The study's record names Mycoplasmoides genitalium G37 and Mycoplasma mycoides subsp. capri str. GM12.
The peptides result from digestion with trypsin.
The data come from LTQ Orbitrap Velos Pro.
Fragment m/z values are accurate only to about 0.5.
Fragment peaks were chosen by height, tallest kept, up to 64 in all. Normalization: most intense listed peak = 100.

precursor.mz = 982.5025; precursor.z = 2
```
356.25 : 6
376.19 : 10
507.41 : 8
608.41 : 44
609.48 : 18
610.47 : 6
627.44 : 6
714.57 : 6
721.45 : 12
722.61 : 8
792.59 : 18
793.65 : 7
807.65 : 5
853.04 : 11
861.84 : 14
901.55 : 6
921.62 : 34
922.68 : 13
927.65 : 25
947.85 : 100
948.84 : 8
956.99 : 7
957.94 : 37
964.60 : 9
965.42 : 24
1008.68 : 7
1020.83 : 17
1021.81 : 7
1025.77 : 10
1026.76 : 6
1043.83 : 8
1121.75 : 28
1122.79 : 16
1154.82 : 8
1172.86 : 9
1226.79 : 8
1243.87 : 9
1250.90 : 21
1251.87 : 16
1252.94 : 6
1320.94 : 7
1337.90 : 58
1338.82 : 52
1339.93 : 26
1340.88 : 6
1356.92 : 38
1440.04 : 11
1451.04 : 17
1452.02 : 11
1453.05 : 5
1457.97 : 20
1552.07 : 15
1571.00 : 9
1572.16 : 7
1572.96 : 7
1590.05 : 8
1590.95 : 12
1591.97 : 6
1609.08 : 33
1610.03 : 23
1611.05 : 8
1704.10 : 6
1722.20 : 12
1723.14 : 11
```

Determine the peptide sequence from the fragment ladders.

Precursor m/z 982.5025 at 2+ works out to 1962.990 Da neutral mass.

y series, C-terminal residue first, counted from water plus a proton (19.018):
y(n) 376.19: +357.17 = a gap that this step does not resolve
y(n) 507.41: +131.22 = M
y(n) 608.41: +101.00 = T
y(n) 721.45: +113.04 = L/I
y(n) 792.59: +71.14 = A
y(n) 921.62: +129.03 = E
y(n) 1020.83: +99.21 = V
y(n) 1121.75: +100.92 = T
y(n) 1250.90: +129.15 = E
y(n) 1337.90: +87.00 = S
y(n) 1451.04: +113.14 = L/I
y(n) 1552.07: +101.03 = T
y(n) 1609.08: +57.01 = G
y(n) 1722.20: +113.12 = L/I
Going from the last y ion to the whole peptide (MH+): 241.80 = a gap that may be E + L/I, or K/Q + N (this step gives no order)

b ladder, starting at 1.007 for a proton, read from the N-terminus:
b(n) 356.25: +355.24 = a gap that this step does not resolve
b(n) 627.44: +271.19 = a gap that may be D + R (this step gives no order)
b(n) 714.57: +87.13 = S
b(n) 1043.83: +329.26 = a gap that this step does not resolve
b(n) 1172.86: +129.03 = E
b(n) 1243.87: +71.01 = A
b(n) 1356.92: +113.05 = L/I
b(n) 1457.97: +101.05 = T

Sequence with mass gaps: [241.80 Da]LGTLSETVEALTM[357.17 Da]. L = Leu or Ile.

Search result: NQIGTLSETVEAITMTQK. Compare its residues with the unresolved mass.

NQ accounts for the 241.80 gap (calc. 242.102).
TQK accounts for the 357.17 gap (calc. 357.201).
Its calculated mass is 1962.993 Da, and the precursor gives 1962.990.

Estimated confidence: very high
Fragment annotation: 356.25 is b3 | 376.19 is y3 | 507.41 is y4 | 608.41 is y5 | 627.44 is b6 | 714.57 is b7 | 721.45 is y6 | 792.59 is y7 | 793.65 is y7 iso1 | 861.84 is y16(2+) | 921.62 is y8 | 922.68 is y8 iso1 | 927.65 is b9-NH3 | 1020.83 is y9 | 1021.81 is y9 iso1 | 1025.77 is b10-H2O | 1043.83 is b10 | 1121.75 is y10 | 1122.79 is y10 iso1 | 1154.82 is b11-H2O | 1172.86 is b11 | 1226.79 is b12-NH3 | 1243.87 is b12 | 1250.90 is y11 | 1251.87 is y11 iso1 | 1320.94 is y12-NH3 | 1337.90 is y12 | 1338.82 is y12 iso1 | 1356.92 is b13 | 1440.04 is b14-H2O | 1451.04 is y13 | 1452.02 is y13 iso1 | 1457.97 is b14 | 1552.07 is y14 | 1571.00 is b15-H2O | 1572.16 is b15-H2O iso1 | 1590.95 is y15-H2O | 1609.08 is y15 | 1610.03 is y15 iso1 | 1704.10 is y16-H2O | 1722.20 is y16 | 1723.14 is y16 iso1